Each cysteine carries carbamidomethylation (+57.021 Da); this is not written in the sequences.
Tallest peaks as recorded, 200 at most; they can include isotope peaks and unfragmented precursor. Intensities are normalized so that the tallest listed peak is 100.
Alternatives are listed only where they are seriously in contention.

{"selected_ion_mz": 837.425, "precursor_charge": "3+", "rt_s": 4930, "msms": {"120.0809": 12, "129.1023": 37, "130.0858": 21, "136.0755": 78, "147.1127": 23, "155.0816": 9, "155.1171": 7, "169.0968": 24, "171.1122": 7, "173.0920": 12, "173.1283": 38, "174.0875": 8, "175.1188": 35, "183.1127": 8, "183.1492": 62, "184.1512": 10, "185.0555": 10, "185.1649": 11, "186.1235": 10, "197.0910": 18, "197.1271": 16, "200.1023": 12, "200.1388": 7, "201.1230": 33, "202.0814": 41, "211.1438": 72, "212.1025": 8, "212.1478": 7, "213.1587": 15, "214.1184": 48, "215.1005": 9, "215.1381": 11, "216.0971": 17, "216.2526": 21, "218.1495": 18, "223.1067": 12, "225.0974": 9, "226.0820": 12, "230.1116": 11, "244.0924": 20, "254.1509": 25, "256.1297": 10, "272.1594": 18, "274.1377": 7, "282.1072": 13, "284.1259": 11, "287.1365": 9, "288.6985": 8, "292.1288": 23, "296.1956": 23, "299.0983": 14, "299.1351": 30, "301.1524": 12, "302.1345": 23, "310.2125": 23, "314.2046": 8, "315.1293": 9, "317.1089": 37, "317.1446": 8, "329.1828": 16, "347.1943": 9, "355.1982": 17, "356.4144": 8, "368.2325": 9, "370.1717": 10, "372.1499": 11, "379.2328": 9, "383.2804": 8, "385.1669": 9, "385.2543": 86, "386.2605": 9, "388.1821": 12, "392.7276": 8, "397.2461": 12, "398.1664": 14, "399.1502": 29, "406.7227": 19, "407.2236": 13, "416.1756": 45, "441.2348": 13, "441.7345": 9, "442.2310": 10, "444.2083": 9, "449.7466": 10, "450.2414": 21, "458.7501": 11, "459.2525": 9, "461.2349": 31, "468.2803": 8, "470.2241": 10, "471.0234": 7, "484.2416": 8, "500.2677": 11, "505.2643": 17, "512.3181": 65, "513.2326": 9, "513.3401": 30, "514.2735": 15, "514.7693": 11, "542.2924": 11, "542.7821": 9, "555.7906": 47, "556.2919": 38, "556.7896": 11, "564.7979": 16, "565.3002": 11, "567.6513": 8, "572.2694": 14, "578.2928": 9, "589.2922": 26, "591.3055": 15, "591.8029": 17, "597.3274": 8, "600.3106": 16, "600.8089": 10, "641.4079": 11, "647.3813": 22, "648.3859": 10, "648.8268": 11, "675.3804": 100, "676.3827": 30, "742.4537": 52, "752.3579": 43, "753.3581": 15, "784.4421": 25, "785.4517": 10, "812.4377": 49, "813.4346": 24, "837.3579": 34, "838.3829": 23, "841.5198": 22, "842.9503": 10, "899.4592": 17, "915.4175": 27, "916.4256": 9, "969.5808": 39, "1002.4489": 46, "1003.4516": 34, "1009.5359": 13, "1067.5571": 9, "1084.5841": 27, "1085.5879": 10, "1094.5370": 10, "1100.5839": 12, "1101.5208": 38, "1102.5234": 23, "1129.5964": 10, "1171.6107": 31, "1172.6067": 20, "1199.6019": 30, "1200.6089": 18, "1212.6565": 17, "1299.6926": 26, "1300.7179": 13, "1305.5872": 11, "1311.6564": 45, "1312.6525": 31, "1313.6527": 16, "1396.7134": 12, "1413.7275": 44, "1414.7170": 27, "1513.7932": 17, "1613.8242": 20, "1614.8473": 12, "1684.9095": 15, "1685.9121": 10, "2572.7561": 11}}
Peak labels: 129.1023 y1-H2O; 130.0858 y1-NH3; 136.0755 Imm-Y; 147.1127 y1; 200.1388 y2-H2O; 201.1230 y2-NH3; 218.1495 y2; 299.1351 internal-SQT-H2O; 310.2125 internal-PLV; 315.1293 internal-NEA; 317.1446 internal-SQT; 329.1828 y3-H2O; 347.1943 y3; 372.1499 internal-QNE; 383.2804 b3; 388.1821 internal-SQTA; 397.2461 internal-PLVS; 406.7227 b6^2+; 407.2236 b6^2+ M+1; 441.2348 b7-H2O^2+; 441.7345 b7-H2O^2+ M+1; 444.2083 y4-NH3; 450.2414 b7^2+; 461.2349 y4; 505.2643 b8-H2O^2+; 512.3181 b4; 513.2326 internal-VSYY; 514.2735 b8^2+; 555.7906 b9-H2O^2+; 556.2919 b9-H2O^2+ M+1; 556.7896 b9-H2O^2+ M+2; 564.7979 b9^2+; 565.3002 b9^2+ M+1; 572.2694 y5-NH3; 589.2922 y5; 591.3055 b10-H2O^2+; 591.8029 b10-NH3^2+; 600.3106 b10^2+; 600.8089 b10^2+ M+1; 647.3813 a5; 648.3859 a5 M+1; 675.3804 b5; 676.3827 b5 M+1; 752.3579 y6; 753.3581 y6 M+1; 784.4421 a6; 785.4517 a6 M+1; 812.4377 b6; 813.4346 b6 M+1; 915.4175 y7; 916.4256 y7 M+1; 1002.4489 y8; 1003.4516 y8 M+1; 1101.5208 y9; 1102.5234 y9 M+1; 1199.6019 b10; 1200.6089 b10 M+1; 1311.6564 y11; 1312.6525 y11 M+1; 1313.6527 y11 M+2
Peptide candidates:
* RLIEYHSQTAPLVSYYQNEAK (secure)
Chemical formula: C113H172N30O35
Theoretical neutral mass: 2509.2601 Da
Matched intensity: 43%
Bond coverage: 17 of 20
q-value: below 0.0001
Residues the ladder does not order: R1-I3, P11-L12
Probable second peptide in the scan: VNSDVLTVATVNSQDQVTQKPLR, charge 3, m/z 838.12; its peaks: 175.1188 y1; 214.1184 b2; 301.1524 b3; 385.2543 y3; 416.1756 b4; 641.4079 y5; 742.4537 y6; 841.5198 y7; 969.5808 y8; 1299.6926 y11

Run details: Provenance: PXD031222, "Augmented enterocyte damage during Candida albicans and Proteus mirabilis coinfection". Organisms in this study: Candida albicans and Proteus mirabilis HI4320. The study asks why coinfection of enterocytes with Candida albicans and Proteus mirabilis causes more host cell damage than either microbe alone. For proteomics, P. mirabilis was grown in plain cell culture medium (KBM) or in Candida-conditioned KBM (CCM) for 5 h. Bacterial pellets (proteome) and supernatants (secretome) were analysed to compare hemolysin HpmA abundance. Conditions of this sample: strain: HI4320; medium: KBM cell culture medium; treatment: none (unconditioned medium); time: 5 h. Proteolysis was carried out with trypsin. Spectra from Q Exactive HF.